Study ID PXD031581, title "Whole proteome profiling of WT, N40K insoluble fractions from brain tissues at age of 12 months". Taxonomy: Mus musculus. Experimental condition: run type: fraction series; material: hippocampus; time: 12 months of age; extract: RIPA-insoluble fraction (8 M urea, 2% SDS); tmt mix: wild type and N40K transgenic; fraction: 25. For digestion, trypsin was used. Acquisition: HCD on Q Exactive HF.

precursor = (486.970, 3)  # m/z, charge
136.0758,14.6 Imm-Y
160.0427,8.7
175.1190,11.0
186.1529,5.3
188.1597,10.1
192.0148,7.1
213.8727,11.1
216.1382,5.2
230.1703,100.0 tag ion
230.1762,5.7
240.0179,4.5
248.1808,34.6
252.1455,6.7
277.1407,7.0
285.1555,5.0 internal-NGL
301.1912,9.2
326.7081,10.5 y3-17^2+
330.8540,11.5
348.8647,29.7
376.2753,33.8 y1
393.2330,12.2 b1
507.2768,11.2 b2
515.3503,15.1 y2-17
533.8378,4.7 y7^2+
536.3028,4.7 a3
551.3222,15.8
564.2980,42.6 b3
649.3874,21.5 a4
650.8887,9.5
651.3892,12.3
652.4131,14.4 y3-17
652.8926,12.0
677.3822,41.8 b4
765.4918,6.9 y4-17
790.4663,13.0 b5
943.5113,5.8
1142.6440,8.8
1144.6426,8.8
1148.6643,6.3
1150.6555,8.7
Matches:
* (+229.16)-YNGLIHRK(+229.16) [99%]
Modified residues: a TMT 6/10/11-plex tag on the N-terminus and a TMT 6/10/11-plex tag on K8
Molecular formula: C61[13C]8H113N17[15N]2O15
Explained intensity: 58%
Bonds covered: 6 of 7
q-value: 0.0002
Taxon: Mus musculus